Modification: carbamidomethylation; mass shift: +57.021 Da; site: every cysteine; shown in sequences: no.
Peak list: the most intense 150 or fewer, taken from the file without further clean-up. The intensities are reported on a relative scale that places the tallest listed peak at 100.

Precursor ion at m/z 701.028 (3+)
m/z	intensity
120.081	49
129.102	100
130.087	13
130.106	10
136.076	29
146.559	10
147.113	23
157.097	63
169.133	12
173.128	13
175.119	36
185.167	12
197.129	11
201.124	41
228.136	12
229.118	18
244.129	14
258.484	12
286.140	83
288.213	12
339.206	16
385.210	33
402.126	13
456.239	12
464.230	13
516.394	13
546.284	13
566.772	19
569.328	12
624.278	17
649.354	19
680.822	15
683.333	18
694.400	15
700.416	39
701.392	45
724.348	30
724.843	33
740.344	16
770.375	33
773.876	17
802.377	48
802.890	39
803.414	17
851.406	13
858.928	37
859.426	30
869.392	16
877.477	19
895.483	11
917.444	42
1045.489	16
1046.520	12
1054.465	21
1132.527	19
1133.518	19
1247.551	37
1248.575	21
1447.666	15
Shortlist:
* GVEVIGVSIDSQFSHNAWR, probability 90%
PTMs: none
Intensity explained: 62%
Observed mass: 2100.062 Da
Peak labels: 120.081 (imm(F)) | 129.102 (a2) | 130.106 (a2 13C) | 157.097 (b2) | 173.128 (internal SI-CO) | 175.119 (y1) | 201.124 (internal SI) | 229.118 (internal VE) | 244.129 (internal GVS) | 286.140 (b3) | 385.210 (b4) | 546.284 (y4) | 566.772 (y9^2) | 624.278 (y10^2) | 680.822 (y11^2) | 683.333 (y5) | 724.348 (y12^2) | 724.843 (y12^2 13C) | 770.375 (y6) | 773.876 (y13^2) | 802.377 (y14^2) | 858.928 (y15^2) | 859.426 (y15^2 13C) | 917.444 (y7) | 1045.489 (y8) | 1132.527 (y9) | 1247.551 (y10) | 1447.666 (y12)
Probably co-isolated: VAHLDILDTAGQEEFSAMR (3+, m/z 701.68): 464.230 (y4) | 740.344 (y6) | 877.477 (b8) | 1054.465 (y9)

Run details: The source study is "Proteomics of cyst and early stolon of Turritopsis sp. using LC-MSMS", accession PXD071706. Digestion of the proteins employed trypsin. Fragmentation by HCD; spectra measured on LTQ Orbitrap.